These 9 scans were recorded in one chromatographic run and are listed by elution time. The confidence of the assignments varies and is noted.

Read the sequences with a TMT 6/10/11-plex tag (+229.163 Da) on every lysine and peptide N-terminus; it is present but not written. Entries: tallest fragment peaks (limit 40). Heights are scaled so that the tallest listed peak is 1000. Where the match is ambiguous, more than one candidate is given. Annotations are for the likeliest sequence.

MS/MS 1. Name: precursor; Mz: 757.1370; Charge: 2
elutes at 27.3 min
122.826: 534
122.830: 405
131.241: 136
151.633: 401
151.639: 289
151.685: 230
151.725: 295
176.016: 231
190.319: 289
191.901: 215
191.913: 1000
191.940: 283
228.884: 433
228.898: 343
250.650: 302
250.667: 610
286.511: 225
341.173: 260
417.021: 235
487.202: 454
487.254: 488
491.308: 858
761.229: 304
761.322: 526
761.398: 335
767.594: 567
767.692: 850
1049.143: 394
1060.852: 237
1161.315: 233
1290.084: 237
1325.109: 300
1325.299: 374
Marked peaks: no ion series assigned
Candidate sequences: unknown

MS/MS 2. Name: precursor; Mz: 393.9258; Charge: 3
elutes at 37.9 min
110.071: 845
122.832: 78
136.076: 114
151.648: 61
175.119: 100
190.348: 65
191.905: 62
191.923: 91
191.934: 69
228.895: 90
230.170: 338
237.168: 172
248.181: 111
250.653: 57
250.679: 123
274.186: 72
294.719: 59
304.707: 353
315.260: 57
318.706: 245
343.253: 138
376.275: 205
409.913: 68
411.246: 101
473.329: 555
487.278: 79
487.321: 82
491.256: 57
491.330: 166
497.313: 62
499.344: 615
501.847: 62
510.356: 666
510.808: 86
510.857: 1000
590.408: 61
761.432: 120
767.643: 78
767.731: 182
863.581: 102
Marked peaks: 110.071 -> immonium H, 230.170 -> whole tag, 237.168 -> y2++, 315.260 -> a1, 318.706 -> b4++, 343.253 -> b1, 376.275 -> y1, 473.329 -> y2, 499.344 -> b3
Candidate sequences: {"IVGHAPK": "70%"}

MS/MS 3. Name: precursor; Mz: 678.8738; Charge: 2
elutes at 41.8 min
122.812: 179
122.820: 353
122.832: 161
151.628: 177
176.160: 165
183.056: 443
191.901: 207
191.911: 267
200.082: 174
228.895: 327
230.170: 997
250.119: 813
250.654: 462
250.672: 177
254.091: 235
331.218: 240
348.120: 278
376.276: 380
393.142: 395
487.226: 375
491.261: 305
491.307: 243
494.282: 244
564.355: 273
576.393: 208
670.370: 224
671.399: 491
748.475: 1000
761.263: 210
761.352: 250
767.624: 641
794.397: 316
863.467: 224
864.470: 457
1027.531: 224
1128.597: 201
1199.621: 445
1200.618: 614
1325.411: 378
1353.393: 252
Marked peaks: 230.170 -> whole tag, 331.218 -> b1, 376.276 -> y1, 494.282 -> b2, 564.355 -> y3, 863.467 -> y6
Candidate sequences: {"TYPSDTSK": "55%"}

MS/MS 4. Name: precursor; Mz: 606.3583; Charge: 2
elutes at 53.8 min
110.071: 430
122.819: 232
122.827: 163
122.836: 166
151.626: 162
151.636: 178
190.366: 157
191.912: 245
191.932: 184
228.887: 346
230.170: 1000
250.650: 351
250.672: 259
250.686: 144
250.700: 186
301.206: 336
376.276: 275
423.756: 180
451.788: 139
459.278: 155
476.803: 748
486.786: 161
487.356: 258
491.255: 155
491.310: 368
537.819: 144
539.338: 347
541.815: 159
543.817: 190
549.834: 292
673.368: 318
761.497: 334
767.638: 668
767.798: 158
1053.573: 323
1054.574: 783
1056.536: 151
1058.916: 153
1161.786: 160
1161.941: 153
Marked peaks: 230.170 -> whole tag, 301.206 -> b1, 376.276 -> y1, 459.278 -> b3, 539.338 -> y2, 673.368 -> b5
Candidate sequences: {"ASAVDYK": "55%"}

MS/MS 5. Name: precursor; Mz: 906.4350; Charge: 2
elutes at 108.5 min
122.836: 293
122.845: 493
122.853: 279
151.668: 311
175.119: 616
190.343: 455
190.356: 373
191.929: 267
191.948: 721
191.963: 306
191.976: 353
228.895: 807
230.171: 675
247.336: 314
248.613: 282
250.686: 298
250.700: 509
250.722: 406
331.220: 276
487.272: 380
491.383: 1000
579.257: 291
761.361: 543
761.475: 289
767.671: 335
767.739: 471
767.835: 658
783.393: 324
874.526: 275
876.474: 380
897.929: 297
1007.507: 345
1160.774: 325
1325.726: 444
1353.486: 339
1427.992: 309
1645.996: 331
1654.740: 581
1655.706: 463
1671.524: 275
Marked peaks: 175.119 -> y1, 230.171 -> whole tag, 331.220 -> b1, 579.257 -> y5, 876.474 -> b6, 897.929 -> precursor-NH3++, 1007.507 -> b7
Candidate sequences: {"TMATLEMPESMADR": "80%"}

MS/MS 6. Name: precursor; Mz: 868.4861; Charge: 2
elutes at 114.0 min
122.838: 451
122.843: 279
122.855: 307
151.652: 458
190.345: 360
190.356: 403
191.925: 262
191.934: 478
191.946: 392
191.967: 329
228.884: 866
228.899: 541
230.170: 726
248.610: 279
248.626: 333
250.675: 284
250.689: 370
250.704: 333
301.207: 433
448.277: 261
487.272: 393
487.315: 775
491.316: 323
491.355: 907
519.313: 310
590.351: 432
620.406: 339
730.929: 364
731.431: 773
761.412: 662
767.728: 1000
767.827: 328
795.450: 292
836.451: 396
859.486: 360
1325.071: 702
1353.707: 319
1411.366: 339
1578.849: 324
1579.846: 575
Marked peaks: 230.170 -> whole tag, 301.207 -> b1, 448.277 -> b2, 491.316 -> a3, 519.313 -> b3, 590.351 -> b4, 730.929 -> b10++, 795.450 -> b11++, 859.486 -> precursor-H2O++
Candidate sequences: {"AFAAVLKGEDEQ": "65%"}

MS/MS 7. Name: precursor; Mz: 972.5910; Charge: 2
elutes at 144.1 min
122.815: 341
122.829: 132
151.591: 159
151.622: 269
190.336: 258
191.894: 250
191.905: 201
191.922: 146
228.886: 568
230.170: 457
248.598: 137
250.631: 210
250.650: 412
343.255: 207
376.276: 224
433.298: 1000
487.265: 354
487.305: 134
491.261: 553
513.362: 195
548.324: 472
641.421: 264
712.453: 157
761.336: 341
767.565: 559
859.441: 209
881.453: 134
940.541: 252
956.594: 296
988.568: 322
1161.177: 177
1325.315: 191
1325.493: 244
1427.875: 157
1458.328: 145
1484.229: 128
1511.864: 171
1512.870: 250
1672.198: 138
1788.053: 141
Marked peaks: 230.170 -> whole tag, 343.255 -> b1, 376.276 -> y1, 433.298 -> y2, 513.362 -> b3, 548.324 -> y3, 641.421 -> b4, 712.453 -> b5, 956.594 -> y7, 988.568 -> b7, 1511.864 -> b12, 1512.870 -> b12 iso1
Candidate sequences: {"LGIQAFEPVLVDGK": "90%"}

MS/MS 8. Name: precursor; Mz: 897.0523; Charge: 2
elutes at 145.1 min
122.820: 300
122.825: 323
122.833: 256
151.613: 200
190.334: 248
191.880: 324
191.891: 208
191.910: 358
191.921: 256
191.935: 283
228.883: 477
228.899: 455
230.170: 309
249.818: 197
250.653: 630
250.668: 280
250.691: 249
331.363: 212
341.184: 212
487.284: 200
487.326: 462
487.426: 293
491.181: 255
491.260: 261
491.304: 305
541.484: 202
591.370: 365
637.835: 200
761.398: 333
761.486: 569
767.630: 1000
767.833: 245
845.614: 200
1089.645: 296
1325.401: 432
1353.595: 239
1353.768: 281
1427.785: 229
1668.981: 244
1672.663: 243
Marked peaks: 230.170 -> whole tag, 591.370 -> b3, 761.486 -> b5, 1089.645 -> b9
Candidate sequences: {"TFLLGLTGGIASGK": "25%"}

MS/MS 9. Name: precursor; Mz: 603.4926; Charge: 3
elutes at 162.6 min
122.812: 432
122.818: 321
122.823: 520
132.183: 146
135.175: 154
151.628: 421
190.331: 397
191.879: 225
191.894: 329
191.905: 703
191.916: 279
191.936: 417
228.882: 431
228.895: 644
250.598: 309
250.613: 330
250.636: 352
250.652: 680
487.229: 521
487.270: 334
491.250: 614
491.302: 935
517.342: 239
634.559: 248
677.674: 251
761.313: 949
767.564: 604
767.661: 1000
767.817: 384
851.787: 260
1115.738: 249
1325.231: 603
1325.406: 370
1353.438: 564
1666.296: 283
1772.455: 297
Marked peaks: no ion series assigned
Candidate sequences: unidentified

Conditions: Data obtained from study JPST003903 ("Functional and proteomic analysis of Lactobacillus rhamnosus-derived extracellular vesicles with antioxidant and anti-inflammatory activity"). Taxon: Lacticaseibacillus rhamnosus. Sample details: strain: BS-Pro-8 (KCTC 15876BP); material: bacterial vesicles (extracellular vesicles and cell-derived vesicles, pooled); method: TMT 6-plex, nano-LC C18, Orbitrap Exploris 480; tmt channels: extracellular vesicles and cell-derived vesicles. Proteins were proteolysed with trypsin. Tandem mass spectra were obtained by HCD.